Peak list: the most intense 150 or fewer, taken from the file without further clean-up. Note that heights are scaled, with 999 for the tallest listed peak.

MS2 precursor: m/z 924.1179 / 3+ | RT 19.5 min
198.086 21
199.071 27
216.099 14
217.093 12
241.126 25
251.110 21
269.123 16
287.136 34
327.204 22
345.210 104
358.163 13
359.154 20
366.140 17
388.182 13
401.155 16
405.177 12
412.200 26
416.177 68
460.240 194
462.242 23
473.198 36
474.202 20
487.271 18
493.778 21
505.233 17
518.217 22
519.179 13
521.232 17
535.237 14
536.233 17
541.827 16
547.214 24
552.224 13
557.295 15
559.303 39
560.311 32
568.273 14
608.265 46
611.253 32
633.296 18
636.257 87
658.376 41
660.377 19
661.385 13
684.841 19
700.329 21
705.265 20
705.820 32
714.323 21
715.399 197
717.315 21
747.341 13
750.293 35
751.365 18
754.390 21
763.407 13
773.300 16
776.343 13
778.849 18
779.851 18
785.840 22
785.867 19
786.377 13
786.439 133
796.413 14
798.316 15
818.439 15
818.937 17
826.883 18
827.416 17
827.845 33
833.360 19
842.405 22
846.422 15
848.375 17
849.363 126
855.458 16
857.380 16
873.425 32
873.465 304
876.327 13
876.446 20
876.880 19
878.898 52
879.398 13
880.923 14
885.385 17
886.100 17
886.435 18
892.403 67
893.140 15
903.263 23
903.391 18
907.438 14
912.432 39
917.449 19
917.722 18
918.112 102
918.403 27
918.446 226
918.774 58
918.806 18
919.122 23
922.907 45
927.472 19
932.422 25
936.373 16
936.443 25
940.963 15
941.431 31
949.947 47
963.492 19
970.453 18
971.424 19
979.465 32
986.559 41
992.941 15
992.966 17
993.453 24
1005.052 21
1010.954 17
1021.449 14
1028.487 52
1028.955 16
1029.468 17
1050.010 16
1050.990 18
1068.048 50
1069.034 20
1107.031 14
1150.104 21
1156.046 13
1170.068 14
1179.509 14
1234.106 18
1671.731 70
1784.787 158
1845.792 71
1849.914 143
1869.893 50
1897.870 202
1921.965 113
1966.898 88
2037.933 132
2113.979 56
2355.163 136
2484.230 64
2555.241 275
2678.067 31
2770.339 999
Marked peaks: y3 345.210, y4 460.240, y5 559.303, y6 658.376, y7 715.399, y8 786.439, y9 873.465, y10 986.559, y10^2+ 493.778, y18 1921.965, y20^2+ 1068.048, y22 2355.163, y23 2484.230, y24 2555.241, y25^3+ 886.100, b2 216.099, b3 287.136, b4 416.177, b5 473.198, b6 636.257, b7 750.293, b8 849.363, b10 1021.449, b13^2+ 714.323, b14^2+ 778.849, b15 1671.731, b16 1784.787, b17 1897.870, b18^2+ 992.966, b19^2+ 1028.487, b22^2+ 1156.046, y3-H2O 327.204, y9-H2O 855.458, y17-NH3^2+ 917.449, y23-NH3^2+ 1234.106, b2-H2O 198.086, b2-NH3 199.071, b3-H2O 269.123, b9-NH3 903.391, b13-NH3^2+ 705.820, b15-NH3^2+ 827.845, b18-H2O 1966.898, b19-H2O 2037.933, a4 388.182, a6 608.265, a17 1869.893, precursor-H2O^3+ 918.112, precursor-NH3^3+ 918.446, precursor 2770.339, int(EDL) 358.163, int(TAEG) 359.154, int(DKYE) 536.233, b5 M+1 474.202, y25^3+ M+1 886.435, precursor-NH3^3+ M+1 918.774
Possible identities: {"NTAEGYNVATDKYEDLLSAGVVDPTK": 0.99}
Modified residues: none; Chemical formula: C120H188N30O45; Calculated monoisotopic mass: 2769.3345 Da; Explained intensity: 69%; Cleavages seen: 20 of 25; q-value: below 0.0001; From protein: Chaperonin GroEL (groEL, B2UKV8); Position in protein: 472-497; Neutral mass: 2769.332 Da; Residues whose order the peaks leave open: A9-T10, D11-Y13, P24-K26

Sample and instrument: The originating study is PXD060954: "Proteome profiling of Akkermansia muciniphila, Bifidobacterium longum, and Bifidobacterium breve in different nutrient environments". Species: Akkermansia muciniphila ATCC BAA-835. Recorded for this sample: strain: ATCC BAA-835; treatment: monoculture; medium: BHI base medium; material: cell pellet; time: 24 h. Protein digestion was performed with trypsin. Run on timsTOF Pro.